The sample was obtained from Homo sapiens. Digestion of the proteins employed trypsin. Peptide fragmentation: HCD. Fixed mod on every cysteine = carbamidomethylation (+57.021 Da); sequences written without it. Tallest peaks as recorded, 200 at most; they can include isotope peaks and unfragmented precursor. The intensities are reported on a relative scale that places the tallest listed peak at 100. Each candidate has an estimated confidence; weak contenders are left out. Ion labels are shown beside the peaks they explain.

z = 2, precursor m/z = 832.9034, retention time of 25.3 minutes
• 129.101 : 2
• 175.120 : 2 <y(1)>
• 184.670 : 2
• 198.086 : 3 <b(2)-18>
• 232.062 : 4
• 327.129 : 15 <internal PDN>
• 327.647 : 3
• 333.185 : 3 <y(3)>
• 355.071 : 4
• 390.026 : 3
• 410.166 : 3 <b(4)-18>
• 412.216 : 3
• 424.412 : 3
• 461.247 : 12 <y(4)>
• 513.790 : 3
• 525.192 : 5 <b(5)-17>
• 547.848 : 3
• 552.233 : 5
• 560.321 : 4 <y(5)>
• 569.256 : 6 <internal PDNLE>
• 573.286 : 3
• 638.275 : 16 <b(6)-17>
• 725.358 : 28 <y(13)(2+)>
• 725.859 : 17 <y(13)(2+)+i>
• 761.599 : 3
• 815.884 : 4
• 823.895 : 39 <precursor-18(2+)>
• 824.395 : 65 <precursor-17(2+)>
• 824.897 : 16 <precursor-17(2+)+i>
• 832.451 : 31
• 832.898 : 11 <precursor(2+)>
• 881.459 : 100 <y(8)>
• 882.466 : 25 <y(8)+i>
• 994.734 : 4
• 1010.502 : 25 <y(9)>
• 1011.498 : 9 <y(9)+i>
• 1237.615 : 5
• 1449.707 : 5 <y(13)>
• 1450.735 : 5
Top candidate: QSPDNLEPSHVQASR (99%)
Modified residues: none; Calculated mass: 1663.7914 Da; Precursor error: +0.5 ppm; Share of listed intensity explained: 82%; Protein match: Fibroblast growth factor 3 (FGF3, P11487); Residues: 215-229; Species: Homo sapiens; Neutral mass: 1663.792 Da; Stretches of unproven order: Q1-S2, P3-L6, P8-H10, A13-S14